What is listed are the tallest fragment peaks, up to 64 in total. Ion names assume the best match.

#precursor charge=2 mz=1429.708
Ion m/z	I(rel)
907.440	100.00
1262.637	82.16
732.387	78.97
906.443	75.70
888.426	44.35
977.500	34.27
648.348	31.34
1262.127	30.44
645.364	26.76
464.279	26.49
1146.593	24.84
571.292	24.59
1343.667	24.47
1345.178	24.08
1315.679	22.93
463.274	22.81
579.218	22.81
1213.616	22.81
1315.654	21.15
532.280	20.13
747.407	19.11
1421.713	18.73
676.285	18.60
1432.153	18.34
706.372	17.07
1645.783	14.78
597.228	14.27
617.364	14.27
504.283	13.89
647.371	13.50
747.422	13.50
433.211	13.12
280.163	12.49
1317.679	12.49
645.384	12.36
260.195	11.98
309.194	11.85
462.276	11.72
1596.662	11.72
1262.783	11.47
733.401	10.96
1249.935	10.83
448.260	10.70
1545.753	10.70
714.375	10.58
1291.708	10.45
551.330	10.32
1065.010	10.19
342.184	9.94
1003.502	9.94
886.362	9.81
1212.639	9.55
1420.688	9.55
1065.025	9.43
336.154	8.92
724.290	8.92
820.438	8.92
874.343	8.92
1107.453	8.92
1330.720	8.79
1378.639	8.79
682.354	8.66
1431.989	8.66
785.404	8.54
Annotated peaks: 336.154 -> b3 | 433.211 -> b4 | 462.276 -> y4 | 504.283 -> a5 | 532.280 -> b5 | 571.292 -> int PVISC(pam) | 617.364 -> a6 | 645.364 -> b6 | 648.348 -> y5 | 714.375 -> b7-H2O | 732.387 -> b7 | 747.422 -> y6 | 888.426 -> b8-H2O | 906.443 -> b8 | 1003.502 -> b9 | 1146.593 -> y10 | 1213.616 -> b11 | 1262.127 -> y22++ | 1262.637 -> y22++ M+1 | 1315.654 -> y11-NH3 | 1343.667 -> y23++ | 1420.688 -> precursor-H2O++ | 1645.783 -> y14
Peptide call: TAYPVISC(pam)PPLTPDWGVQDVWSSLR (confidence 0.99)
Molecular formula: C131H196N32O38S
Theoretical neutral mass: 2857.4109 Da
Explained intensity: 49%
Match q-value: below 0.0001
Protein: Bifunctional phosphoribosylaminoimidazole carboxylase/phosphoribosylaminoimidazole succinocarboxamide synthetase (PAICS, P22234)
Protein's organism: Homo sapiens
Neutral mass: 2857.401 Da

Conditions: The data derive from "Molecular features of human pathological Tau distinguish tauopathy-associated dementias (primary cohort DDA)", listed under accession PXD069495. The origin of the sample is Homo sapiens. Conditions of this sample: material: cerebral cortex; clinical group: chronic traumatic encephalopathy; extract: sarkosyl-insoluble fraction. Enzyme: trypsin. Instrument of acquisition: timsTOF Pro.